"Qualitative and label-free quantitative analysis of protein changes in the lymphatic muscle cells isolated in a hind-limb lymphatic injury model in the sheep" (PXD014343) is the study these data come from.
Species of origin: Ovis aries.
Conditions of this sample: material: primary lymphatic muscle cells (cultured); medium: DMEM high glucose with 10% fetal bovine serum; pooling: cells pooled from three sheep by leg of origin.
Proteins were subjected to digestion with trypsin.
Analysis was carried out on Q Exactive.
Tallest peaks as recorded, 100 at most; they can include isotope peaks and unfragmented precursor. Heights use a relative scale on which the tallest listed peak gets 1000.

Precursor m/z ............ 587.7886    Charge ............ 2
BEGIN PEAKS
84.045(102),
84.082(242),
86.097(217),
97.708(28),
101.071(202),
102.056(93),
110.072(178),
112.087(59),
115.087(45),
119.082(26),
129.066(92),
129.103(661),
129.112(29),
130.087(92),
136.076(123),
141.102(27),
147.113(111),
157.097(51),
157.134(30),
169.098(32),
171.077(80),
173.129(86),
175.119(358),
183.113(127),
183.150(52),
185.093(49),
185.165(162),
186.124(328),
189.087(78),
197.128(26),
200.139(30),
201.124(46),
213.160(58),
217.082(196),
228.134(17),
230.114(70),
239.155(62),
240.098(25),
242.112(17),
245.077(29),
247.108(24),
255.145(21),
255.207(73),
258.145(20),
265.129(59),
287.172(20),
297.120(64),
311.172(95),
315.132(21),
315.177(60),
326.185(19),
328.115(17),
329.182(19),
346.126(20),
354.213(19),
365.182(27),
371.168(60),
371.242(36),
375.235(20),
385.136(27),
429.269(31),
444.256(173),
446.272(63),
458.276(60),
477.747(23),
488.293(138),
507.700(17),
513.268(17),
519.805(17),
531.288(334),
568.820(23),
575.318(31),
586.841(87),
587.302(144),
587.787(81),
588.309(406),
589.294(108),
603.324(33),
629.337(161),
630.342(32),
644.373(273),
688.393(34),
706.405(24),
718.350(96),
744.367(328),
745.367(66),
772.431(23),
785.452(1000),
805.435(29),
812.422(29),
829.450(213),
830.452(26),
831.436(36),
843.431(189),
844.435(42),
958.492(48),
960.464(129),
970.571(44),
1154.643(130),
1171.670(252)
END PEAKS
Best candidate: TDEGQLSPATR
Probability: 99%
Modifications: none
Elemental formula: C47H79N15O20
Calculated monoisotopic mass: 1173.5626 Da
Explained intensity: 28%
Observed mass: 1173.563 Da
Residues the ladder does not order: T1-D2, P8-T10
Interpreted peaks: 84.045 -> E-H2O immonium; 86.097 -> L/I immonium; 101.071 -> Q immonium; 102.056 -> E immonium; 112.087 -> R-NH3 immonium; 129.112 -> R immonium; 175.119 -> y1; 189.087 -> a2; 217.082 -> b2; 297.120 -> internal EGQ-H2O; 311.172 -> internal QLS-H2O; 315.132 -> internal EGQ; 328.115 -> b3-H2O; 329.182 -> internal QLS; 346.126 -> b3; 385.136 -> b4-H2O; 444.256 -> y4; 531.288 -> y5; 587.787 -> parent²⁺; 644.373 -> y6; 772.431 -> y7; 812.422 -> y8-NH3; 829.450 -> y8; 830.452 -> y8 M+1; 958.492 -> y9